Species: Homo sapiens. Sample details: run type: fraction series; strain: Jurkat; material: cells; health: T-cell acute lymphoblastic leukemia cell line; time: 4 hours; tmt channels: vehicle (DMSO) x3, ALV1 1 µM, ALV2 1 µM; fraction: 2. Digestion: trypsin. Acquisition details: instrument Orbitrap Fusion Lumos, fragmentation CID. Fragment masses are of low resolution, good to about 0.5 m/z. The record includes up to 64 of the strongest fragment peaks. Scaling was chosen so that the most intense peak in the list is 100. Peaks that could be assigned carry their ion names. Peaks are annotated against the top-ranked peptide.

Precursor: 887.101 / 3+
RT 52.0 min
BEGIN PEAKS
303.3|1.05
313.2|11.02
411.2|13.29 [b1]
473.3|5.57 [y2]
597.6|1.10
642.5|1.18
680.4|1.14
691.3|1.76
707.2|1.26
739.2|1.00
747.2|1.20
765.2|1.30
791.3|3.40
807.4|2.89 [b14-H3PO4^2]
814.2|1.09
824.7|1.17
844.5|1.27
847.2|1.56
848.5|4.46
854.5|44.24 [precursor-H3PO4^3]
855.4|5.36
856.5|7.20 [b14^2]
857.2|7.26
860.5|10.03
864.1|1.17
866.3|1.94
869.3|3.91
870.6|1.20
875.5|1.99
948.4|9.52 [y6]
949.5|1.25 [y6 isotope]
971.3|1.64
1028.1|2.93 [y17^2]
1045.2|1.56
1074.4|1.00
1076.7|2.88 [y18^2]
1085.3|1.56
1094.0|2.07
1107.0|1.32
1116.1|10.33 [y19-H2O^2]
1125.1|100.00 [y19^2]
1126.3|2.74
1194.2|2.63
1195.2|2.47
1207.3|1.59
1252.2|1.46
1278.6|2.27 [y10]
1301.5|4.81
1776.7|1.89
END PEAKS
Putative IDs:
  [TMT6plex]-T[Phospho]PPPRPSPLEAGSDGC[Carbamidomethyl]EEPK[TMT6plex]	0.85
Modifications: a TMT 6/10/11-plex tag on the N-terminus, phosphorylation on T1, carbamidomethylation on C16 and a TMT 6/10/11-plex tag on K20
Calculated mass: 2658.2766 Da
Intensity explained: 68%
Bonds covered: 6 of 19
Taxon: Homo sapiens